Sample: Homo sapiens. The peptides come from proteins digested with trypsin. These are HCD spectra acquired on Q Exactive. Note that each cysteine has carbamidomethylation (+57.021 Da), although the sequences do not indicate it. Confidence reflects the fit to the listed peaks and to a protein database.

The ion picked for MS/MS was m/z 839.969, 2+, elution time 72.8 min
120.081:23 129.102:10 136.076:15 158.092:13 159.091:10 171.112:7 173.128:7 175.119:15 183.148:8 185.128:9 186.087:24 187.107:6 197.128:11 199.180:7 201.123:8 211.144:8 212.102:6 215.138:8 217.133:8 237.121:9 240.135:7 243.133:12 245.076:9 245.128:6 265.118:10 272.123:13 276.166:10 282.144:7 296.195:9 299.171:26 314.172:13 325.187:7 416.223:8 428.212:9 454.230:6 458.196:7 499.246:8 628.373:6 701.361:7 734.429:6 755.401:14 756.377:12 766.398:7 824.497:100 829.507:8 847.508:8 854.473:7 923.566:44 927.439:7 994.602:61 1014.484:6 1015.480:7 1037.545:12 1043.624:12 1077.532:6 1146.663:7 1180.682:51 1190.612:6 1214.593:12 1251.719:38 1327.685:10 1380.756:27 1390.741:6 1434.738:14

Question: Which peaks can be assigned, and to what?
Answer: 824.497 y8, 994.602 y10, 1180.682 y11, 923.566 y9, 1251.719 y12, 1380.756 y13, 299.171 b3, 186.087 b2, 175.119 y1, 158.092 a2, 314.172 int ALE, 243.133 int LE, 197.128 int VP, 159.091 imm(W), 296.195 int VPV, 185.128 int AL, 428.212 b4, 499.246 b5, 416.223 y4, 215.138 int LE-CO, 282.144 b3-NH3, 171.112 int AV, 628.373 y6

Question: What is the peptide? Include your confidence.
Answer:
  NALEAWAVPVVLGPSR | almost certain, 99%
Further peaks fit a co-eluting peptide: DGVADVSIEDSVISLSGDHCIIGR/3 at m/z 838.74, with 272.123 b3, 755.401 y6, 927.439 y8, 1214.593 y11, 1327.685 y12